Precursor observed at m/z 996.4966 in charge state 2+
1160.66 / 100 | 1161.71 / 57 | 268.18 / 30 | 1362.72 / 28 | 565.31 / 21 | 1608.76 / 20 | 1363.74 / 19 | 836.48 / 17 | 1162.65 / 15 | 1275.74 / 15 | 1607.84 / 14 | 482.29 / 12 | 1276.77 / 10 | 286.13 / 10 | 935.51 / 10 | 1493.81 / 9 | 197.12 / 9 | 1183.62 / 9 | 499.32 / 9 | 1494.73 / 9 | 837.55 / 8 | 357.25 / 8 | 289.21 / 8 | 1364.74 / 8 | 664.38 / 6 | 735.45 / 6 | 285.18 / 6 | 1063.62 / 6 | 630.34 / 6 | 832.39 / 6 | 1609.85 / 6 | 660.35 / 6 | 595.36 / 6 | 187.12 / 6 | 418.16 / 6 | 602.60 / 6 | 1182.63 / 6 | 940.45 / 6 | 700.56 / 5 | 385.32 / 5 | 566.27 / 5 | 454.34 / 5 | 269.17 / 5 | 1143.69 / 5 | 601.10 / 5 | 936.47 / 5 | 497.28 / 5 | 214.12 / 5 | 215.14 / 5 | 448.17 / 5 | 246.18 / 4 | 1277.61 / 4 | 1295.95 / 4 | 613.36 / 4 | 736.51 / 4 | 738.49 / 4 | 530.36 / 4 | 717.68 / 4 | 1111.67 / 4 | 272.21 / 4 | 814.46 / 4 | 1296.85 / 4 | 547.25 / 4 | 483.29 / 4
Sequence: LTAVNMSDPGAVTAVFENR
Est. probability: 99%
Runners-up: none
Bonds covered: 15 of 18; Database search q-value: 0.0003; Protein match: Polypeptide-transport-associated domain protein FtsQ-type (Ccel_2067, B8I3Y0); Residues: 212-230; Order taken from the database: L1-T2, G10-A11, N18-R19
Marked peaks:
289.21 → y2
418.16 → y3
565.31 → y4
664.38 → y5
735.45 → y6
836.48 → y7
935.51 → y8
1063.62 → y10
1160.66 → y11
1275.74 → y12
1362.72 → y13
1493.81 → y14
1607.84 → y15
215.14 → b2
286.13 → b3
385.32 → b4
499.32 → b5
630.34 → b6
832.39 → b8
272.21 → y2-NH3
547.25 → y4-H2O
1143.69 → y11-NH3
197.12 → b2-H2O
268.18 → b3-H2O
482.29 → b5-NH3
613.36 → b6-NH3
814.46 → b8-H2O
187.12 → a2
357.25 → a4
483.29 → b5-NH3 isotope
566.27 → y4 isotope
837.55 → y7 isotope
936.47 → y8 isotope
1161.71 → y11 isotope
1276.77 → y12 isotope
1363.74 → y13 isotope
1494.73 → y14 isotope

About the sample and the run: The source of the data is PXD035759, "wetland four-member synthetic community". Proteins were cut into peptides with trypsin. Fragment spectra were generated by HCD and measured on LTQ Orbitrap Elite. MS2 resolution: low (0.5 m/z tolerance).